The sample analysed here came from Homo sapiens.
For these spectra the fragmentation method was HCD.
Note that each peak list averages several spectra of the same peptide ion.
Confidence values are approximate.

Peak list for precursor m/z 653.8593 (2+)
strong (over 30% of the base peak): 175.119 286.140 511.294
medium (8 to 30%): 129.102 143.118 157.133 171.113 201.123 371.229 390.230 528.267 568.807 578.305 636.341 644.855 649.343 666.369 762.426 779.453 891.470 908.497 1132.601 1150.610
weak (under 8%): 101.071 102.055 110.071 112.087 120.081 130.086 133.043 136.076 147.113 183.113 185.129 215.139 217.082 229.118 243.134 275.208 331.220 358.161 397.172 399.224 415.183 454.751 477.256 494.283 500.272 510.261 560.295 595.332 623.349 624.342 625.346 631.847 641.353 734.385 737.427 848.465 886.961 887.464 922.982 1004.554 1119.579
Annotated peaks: imm(E) 102.055 | imm(R-NH3) 112.087 | imm(Y) 136.076 | a2 143.118 | int. IA-CO 157.133 | b2 171.113 | y1 175.119 | int. IA 185.129 | int. LD-CO 201.123 | int. IE-CO 215.139 | int. LD 229.118 | int. IE 243.134 | b3 286.140 | y2 331.220 | int. DIE 358.161 | a4 371.229 | y6^2 390.230 | b4 399.224 | y7^2 454.751 | y3-NH3 477.256 | y3 494.283 | a5 500.272 | b5-H2O 510.261 | y8^2 511.294 | b5 528.267 | y9-NH3^2 560.295 | y9^2 568.807 | y4-NH3 578.305 | y4 595.332 | y10^2 625.346 | b6 641.353 | p-H2O^2 644.855 | y5-NH3 649.343 | y5 666.369 | y6-NH3 762.426 | y6 779.453 | y7-NH3 891.470 | y7 908.497 | y8-NH3 1004.554 | y9-NH3 1119.579 | b10 1132.601
What it could be:
1) GLDIEIATYRR	99%
Modified residues: none | Elemental formula: C57H95N17O18 | Explained intensity: 85% | Backbone bonds with an ion: 10 of 10